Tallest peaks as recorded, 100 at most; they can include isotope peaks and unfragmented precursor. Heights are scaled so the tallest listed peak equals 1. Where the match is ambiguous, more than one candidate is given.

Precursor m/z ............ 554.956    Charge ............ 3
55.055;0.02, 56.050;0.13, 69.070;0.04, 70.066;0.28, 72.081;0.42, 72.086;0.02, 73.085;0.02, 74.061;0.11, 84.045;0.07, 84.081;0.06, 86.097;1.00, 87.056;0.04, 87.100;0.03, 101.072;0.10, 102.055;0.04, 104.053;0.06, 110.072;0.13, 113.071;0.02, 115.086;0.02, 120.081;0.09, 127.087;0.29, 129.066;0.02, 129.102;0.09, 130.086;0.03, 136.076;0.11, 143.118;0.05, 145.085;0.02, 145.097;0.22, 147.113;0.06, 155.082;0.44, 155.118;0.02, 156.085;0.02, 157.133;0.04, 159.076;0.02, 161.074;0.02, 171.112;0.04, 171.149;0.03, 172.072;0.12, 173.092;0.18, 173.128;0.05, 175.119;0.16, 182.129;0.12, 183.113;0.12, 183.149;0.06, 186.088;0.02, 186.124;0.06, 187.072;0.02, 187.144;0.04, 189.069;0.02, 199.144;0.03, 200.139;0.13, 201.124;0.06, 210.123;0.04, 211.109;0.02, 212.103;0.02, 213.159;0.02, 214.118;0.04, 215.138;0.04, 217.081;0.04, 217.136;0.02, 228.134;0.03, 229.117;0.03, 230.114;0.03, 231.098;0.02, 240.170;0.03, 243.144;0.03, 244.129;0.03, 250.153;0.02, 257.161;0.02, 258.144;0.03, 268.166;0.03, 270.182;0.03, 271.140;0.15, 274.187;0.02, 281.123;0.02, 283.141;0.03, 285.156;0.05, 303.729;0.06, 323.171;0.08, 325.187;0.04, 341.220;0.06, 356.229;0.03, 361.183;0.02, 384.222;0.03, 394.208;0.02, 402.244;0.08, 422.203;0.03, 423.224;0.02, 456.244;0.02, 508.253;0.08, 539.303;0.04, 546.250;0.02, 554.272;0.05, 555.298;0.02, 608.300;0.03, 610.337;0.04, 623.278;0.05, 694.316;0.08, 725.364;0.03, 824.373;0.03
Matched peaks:
175.119,y1+
274.187,y2+
402.244,y4+
539.303,y5+
610.337,y6+
725.364,y7+
155.082,b2+
268.166,b3+
325.187,b4+
257.161,y2-NH3+
250.153,b3-H2O+
422.203,b5-NH3+
127.087,a2+
240.170,a3+
101.072,int. GA-CO
129.066,int. GA
143.118,int. IG-CO
159.076,int. AD-CO
171.112,int. IG
171.149,int. VV-CO
172.072,int. GN
173.128,int. VT-CO
183.113,int. VT-H2O
186.124,int. NV-CO
187.072,int. AD
199.144,int. VV
201.124,int. VT
214.118,int. NV
228.134,int. GAV
231.098,int. TE
271.140,int. GNV
285.156,int. IGN
384.222,int. IGNV
70.066,imm P
72.081,imm V
74.061,imm T
84.045,imm E-H2O
86.097,imm L/I
87.056,imm N
102.055,imm E
110.072,imm H
73.085,imm V iso1
87.100,imm L/I iso1
156.085,b2+ iso1
Likeliest peptide: GPIGNVVTEADAHGAVR (confidence 0.99)
Molecular formula: C70H115N23O24
Species: Fructobacillus tropaeoli

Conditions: Sample source (organism): Fructobacillus tropaeoli. Sample conditions: strain: CRL 2034; material: cell-free extract; medium: MRSf; time: 24 h growth; extract: size-exclusion chromatography selenium peak fraction, trypsin digest. The proteins were cleaved with trypsin. Spectra from Q Exactive HF, fragmentation method HCD.